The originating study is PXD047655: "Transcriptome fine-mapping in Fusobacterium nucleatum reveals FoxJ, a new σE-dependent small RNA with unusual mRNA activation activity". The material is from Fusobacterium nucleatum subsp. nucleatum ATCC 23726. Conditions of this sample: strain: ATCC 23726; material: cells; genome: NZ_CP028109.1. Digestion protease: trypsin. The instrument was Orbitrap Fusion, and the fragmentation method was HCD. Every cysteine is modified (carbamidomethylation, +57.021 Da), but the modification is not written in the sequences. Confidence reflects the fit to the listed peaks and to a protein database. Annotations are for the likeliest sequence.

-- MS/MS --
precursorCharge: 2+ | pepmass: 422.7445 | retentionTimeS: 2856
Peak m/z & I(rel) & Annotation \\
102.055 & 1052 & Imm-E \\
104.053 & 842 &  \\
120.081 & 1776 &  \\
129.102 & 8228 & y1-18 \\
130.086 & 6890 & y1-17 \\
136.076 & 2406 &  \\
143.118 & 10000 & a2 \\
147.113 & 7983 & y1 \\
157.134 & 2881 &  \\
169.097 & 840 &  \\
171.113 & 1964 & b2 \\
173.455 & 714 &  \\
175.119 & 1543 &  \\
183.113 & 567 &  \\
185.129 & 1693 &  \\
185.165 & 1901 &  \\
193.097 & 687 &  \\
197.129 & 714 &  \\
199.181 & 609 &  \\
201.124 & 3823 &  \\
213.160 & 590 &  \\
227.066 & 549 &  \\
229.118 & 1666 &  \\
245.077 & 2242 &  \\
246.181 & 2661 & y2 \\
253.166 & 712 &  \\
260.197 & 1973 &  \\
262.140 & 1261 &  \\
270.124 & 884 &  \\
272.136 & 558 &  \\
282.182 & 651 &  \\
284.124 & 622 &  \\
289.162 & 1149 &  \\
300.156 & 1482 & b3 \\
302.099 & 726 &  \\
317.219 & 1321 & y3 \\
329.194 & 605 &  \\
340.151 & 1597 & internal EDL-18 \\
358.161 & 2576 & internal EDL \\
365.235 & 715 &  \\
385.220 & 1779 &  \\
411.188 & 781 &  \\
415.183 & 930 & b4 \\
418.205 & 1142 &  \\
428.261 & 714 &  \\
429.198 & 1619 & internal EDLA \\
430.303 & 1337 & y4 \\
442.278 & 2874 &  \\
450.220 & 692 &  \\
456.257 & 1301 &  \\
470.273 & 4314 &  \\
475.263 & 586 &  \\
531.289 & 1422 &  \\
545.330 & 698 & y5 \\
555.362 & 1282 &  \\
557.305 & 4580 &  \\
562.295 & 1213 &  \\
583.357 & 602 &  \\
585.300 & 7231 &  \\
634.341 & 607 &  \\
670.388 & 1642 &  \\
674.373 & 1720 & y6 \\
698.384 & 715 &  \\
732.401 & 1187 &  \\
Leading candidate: AVEDLAVK
How sure: 99%
Mods: none
Elemental formula: C37H65N9O13
Error: +5.0 ppm
Explained intensity: 42%
Bond coverage: 6 of 7
Protein: 4-hydroxy-3-methylbut-2-enyl diphosphate reductase (ispH, Q8RI52)
Protein positions: 205-212
Taxon: Fusobacterium nucleatum
Order taken from the database: A1-V2